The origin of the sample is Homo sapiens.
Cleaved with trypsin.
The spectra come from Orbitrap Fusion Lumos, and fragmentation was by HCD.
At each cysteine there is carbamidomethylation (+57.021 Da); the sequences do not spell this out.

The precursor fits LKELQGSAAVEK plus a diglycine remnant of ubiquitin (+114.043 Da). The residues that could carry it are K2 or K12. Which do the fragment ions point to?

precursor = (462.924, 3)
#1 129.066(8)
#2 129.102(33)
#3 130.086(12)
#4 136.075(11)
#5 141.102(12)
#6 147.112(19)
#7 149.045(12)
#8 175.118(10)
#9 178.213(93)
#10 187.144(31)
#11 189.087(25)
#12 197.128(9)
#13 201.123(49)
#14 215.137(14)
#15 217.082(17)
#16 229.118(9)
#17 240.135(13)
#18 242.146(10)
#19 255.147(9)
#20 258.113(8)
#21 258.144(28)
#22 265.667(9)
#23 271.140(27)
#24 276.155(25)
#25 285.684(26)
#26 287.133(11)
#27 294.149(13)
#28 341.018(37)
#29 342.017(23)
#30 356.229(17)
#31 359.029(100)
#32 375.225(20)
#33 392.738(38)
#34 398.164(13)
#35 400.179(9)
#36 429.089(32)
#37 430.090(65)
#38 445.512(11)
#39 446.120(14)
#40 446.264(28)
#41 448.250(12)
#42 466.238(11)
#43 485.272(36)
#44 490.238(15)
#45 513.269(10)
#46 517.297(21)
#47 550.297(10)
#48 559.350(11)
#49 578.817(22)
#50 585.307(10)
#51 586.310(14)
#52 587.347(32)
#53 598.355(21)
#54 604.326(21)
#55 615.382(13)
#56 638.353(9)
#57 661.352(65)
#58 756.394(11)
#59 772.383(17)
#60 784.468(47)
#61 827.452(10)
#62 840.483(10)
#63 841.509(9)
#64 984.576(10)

K2 is the modified position, so the peptide reads LK[+114.0429]ELQGSAAVEK. The evidence from y4 at 446.264, b3 at 485.272 and y7 at 661.352 fits K2 and not K12.

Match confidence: 0.99
Ion assignments: 147.112 -> y1 | 276.155 -> y2 | 375.225 -> y3 | 446.264 -> y4 | 517.297 -> y5 | 604.326 -> y6 | 661.352 -> y7 | 356.229 -> b2 | 485.272 -> b3 | 598.355 -> b4 | 129.102 -> y1-H2O | 130.086 -> y1-NH3 | 258.144 -> y2-H2O | 772.383 -> y8-NH3 | 287.133 -> int(GSAA)